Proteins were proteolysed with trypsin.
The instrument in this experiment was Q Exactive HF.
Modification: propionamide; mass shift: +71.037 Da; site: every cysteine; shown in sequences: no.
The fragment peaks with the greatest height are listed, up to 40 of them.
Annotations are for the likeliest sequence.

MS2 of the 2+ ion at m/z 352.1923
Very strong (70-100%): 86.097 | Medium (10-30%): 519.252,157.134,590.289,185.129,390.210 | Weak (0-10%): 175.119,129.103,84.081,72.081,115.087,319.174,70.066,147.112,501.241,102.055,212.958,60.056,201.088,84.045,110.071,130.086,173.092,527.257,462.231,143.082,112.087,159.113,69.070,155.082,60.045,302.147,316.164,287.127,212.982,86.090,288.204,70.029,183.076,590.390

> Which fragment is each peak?
mz,ion
175.12,y1
319.17,y3
390.21,y4
519.25,y5
590.29,y6
185.13,b2
302.15,y3-NH3
501.24,y5-H2O
157.13,a2
173.09,int. AE-CO
183.08,int. AE-H2O
201.09,int. AE
60.05,imm S
84.05,imm E-H2O
86.10,imm L/I
102.06,imm E
112.09,imm R-NH3

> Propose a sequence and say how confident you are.
IAEAGSR 90%